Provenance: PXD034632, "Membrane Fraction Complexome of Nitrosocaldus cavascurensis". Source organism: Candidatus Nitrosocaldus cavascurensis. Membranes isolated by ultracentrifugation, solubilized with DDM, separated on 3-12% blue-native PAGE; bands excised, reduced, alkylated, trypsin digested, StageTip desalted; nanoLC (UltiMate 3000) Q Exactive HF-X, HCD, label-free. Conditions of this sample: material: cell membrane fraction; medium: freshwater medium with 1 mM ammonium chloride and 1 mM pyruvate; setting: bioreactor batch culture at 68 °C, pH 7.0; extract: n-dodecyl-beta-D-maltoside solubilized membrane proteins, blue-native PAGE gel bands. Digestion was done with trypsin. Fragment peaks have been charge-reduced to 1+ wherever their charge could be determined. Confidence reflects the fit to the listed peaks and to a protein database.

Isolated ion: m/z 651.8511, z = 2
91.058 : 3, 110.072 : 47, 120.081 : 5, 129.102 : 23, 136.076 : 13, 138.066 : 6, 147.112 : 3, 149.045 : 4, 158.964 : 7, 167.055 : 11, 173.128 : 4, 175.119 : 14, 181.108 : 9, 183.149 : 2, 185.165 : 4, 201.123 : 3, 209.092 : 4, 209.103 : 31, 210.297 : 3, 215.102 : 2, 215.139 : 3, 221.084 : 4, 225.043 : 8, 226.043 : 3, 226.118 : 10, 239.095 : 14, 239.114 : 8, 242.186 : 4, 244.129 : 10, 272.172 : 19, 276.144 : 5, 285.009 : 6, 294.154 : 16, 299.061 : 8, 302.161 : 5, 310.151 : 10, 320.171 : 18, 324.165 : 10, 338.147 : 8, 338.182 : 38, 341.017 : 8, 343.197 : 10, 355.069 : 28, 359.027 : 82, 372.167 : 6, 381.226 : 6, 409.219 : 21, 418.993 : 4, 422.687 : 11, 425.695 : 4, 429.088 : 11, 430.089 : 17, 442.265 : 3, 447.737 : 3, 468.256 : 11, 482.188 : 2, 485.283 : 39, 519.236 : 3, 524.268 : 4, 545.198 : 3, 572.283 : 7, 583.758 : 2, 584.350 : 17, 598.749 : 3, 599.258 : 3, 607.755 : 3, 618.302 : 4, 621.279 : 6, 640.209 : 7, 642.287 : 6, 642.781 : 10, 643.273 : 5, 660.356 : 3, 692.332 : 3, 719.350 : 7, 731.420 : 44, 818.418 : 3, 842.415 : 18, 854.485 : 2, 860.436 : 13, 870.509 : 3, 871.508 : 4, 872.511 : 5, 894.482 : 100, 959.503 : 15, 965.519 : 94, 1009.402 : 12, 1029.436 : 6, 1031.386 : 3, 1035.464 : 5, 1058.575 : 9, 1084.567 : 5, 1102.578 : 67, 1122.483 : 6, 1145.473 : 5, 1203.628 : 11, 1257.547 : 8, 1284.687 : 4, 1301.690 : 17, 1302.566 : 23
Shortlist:
* VTHAYFVPGGVR (0.99)
Molecular formula: C61H91N17O15
Theoretical neutral mass: 1301.6881 Da
Precursor mass error: -0.3 ppm
Matched intensity: 51%
Backbone bonds with an ion: 8 of 11
Protein: NADH-quinone oxidoreductase subunit D (nuoD, A0A2K5AP99)
Residues: 176-187
Stretches of unproven order: P8-V11
Peak annotations:
* 110.072 = imm(H)
* 120.081 = imm(F)
* 136.076 = imm(Y)
* 173.128 = a2
* 175.119 = y1
* 181.108 = internal HA-CO
* 201.123 = b2
* 209.103 = internal HA
* 239.114 = internal TH
* 310.151 = internal THA
* 320.171 = b3-H2O
* 338.182 = b3
* 372.167 = internal HAY
* 381.226 = a4
* 409.219 = b4
* 468.256 = y5-NH3
* 485.283 = y5
* 519.236 = internal HAYF
* 572.283 = b5
* 584.350 = y6
* 719.350 = b6
* 731.420 = y7
* 818.418 = b7
* 894.482 = y8
* 965.519 = y9
* 1102.578 = y10
* 1203.628 = y11